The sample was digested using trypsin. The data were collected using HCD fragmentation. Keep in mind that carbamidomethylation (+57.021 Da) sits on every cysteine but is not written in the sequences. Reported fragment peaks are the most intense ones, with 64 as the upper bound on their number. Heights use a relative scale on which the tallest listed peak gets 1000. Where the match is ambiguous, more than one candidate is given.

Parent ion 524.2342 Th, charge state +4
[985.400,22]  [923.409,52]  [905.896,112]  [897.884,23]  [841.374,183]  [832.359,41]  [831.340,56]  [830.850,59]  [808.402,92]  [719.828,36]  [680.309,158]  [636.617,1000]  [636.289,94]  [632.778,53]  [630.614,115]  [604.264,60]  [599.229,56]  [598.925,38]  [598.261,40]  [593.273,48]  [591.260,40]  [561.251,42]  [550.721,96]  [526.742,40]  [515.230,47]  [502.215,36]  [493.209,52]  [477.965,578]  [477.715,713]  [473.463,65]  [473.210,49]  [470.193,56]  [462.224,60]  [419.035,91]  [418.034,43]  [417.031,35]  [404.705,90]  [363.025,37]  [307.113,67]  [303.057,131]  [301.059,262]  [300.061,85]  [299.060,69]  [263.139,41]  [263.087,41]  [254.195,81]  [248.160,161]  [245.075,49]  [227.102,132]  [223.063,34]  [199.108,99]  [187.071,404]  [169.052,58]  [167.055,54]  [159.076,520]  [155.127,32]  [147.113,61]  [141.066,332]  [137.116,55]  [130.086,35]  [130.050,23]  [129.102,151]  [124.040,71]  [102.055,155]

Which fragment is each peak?
immonium E	102.06
y1-H2O	129.10
y1-NH3	130.09
y1	147.11
a2	159.08
b2	187.07
int(EP-CO)	199.11
int(EP)	227.10
int(EN[Deamidated])	245.08
y2	248.16
y7^2+	404.71
y8^2+	462.22
y16^4+	477.72
y16^4+ 13C	477.97
int(KEEN[Deamidated])	502.22
y9^2+	526.74
y14^3+	561.25
y10^2+	591.26
y5	593.27
int(PENEE)	599.23
y15^3+	604.26
y16^3+	636.62
y6	680.31
y12^2+	719.83
y7	808.40
y14-H2O^2+	832.36
y14^2+	841.37
y15^2+	905.90

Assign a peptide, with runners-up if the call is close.
* GEPENEEKEEN[Deamidated]KSSEETK 99%